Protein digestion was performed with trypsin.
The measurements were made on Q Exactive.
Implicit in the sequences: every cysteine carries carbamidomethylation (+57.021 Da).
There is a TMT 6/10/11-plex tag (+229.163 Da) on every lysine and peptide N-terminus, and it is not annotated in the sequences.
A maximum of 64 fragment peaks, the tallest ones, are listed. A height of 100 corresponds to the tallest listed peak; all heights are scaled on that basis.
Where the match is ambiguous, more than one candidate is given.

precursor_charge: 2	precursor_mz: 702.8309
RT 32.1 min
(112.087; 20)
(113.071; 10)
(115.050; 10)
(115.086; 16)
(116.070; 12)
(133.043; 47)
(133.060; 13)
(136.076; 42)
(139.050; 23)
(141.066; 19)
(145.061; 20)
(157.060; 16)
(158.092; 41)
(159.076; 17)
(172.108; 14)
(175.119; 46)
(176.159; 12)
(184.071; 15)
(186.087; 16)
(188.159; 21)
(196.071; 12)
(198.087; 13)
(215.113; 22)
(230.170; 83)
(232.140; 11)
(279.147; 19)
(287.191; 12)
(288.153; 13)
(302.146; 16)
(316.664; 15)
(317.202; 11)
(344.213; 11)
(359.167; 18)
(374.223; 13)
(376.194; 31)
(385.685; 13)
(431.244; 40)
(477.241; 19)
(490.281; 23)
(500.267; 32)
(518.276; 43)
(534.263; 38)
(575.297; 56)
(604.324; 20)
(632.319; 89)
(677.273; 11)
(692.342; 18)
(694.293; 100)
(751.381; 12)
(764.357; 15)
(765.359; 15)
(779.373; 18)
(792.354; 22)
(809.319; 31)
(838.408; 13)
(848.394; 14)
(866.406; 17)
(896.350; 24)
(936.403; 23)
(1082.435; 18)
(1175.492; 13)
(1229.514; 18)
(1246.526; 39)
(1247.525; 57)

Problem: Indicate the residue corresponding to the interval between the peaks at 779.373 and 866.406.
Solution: The spacing comes out at 87.033. That corresponds to serine (S), residue mass 87.032.

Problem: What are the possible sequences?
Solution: GGSSSSSSYGSGR
Probability: 0.99
Alternatives: none

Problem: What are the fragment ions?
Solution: 112.087 [imm R-NH3]; 136.076 [imm Y]; 158.092 [y1-NH3]; 175.119 [y1]; 215.113 [y2-NH3]; 230.170 [whole tag]; 232.140 [y2]; 287.191 [b1]; 302.146 [y3-NH3]; 344.213 [b2]; 359.167 [y4-NH3]; 376.194 [y4]; 431.244 [b3]; 490.281 [a4]; 500.267 [b4-H2O]; 518.276 [b4]; 692.342 [b6]; 751.381 [a7]; 779.373 [b7]; 838.408 [a8]; 848.394 [b8-H2O]; 866.406 [b8]